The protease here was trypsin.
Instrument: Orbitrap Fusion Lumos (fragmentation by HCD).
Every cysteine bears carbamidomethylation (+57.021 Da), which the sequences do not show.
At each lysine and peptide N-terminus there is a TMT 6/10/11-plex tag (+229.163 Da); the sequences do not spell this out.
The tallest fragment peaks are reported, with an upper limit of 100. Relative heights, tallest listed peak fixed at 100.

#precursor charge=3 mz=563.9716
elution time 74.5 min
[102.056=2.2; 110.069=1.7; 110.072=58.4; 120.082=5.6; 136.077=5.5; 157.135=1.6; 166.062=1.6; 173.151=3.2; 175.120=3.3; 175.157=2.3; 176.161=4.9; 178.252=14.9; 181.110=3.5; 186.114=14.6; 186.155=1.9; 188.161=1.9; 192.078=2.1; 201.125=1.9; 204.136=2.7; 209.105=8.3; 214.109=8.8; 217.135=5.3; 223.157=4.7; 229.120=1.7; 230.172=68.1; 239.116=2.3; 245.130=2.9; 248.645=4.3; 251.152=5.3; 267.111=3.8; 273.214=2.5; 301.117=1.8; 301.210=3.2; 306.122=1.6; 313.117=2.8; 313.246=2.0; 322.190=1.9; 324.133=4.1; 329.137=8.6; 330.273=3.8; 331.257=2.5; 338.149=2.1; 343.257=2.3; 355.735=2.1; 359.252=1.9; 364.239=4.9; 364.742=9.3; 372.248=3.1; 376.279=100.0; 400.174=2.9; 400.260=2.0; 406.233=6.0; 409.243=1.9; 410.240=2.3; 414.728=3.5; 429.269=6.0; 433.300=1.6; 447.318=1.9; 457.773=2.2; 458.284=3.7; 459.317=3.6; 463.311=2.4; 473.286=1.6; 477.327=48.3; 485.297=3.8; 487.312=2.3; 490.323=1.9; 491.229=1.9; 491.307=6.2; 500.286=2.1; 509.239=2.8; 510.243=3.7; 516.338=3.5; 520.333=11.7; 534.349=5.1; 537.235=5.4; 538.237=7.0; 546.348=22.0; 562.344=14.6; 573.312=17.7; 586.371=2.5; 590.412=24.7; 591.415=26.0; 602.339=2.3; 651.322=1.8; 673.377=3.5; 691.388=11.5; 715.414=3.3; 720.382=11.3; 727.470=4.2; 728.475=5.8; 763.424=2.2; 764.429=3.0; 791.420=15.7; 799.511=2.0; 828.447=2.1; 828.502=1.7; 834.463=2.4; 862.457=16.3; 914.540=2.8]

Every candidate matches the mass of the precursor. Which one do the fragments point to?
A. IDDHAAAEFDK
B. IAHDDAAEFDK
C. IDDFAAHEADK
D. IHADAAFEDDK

Best fit: C

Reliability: near certain
Fragment ions: 376.279: y1+ | 230.172: whole tag | 110.072: imm. H | 573.312: b3+ | 862.457: b6+ | 791.420: b5+ | 562.344: y3+ | 691.388: y4+ | 720.382: b4+ | 491.307: y2+ | 120.082: imm. F | 458.284: b2+ | 414.728: y5++ | 673.377: y4-H2O+ | 834.463: a6+ | 343.257: b1+ | 763.424: a5+ | 102.056: imm. E | 828.447: y5+ | 338.149: int AHE | 359.252: y1-NH3+